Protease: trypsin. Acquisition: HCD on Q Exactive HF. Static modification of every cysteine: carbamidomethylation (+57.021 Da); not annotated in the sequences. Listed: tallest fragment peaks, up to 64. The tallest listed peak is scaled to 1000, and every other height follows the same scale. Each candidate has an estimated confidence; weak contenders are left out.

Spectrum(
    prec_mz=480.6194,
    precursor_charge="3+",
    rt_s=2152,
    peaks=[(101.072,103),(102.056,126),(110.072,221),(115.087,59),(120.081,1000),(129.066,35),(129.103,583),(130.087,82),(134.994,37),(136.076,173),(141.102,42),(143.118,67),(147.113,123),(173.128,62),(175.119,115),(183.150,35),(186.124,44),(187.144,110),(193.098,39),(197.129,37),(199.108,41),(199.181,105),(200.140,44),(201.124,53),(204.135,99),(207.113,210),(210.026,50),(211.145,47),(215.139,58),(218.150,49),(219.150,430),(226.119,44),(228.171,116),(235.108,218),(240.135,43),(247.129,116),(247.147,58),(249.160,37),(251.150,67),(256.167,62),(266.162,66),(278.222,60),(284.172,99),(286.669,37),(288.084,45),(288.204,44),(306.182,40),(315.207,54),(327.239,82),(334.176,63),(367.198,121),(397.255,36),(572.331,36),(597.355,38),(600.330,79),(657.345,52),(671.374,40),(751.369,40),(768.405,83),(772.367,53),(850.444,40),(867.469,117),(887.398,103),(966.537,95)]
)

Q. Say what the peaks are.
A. y1 +K at 147.113; y2 +H at 284.172; y3 +L at 397.255; y6 +NQE at 768.405; y7 +V at 867.469; y8 +V at 966.537; y10(2+) +VK at 597.355; b2 +FV at 247.147; y1-H2O at 129.103; y1-NH3 at 130.087; y2-H2O at 266.162; y6-NH3 at 751.369; y7-NH3 at 850.444; a2 at 219.150; internal VVK at 327.239; Q immonium at 101.072; E immonium at 102.056; H immonium at 110.072; F immonium at 120.081

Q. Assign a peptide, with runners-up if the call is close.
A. FVVKVVNQELHK, 99%

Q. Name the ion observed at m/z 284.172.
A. The ion at m/z 284.172 is y2, corresponding to the last 2 residues (HK), charge 1+.

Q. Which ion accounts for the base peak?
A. mz=120.081; ion=F immonium; description=the immonium ion of phenylalanine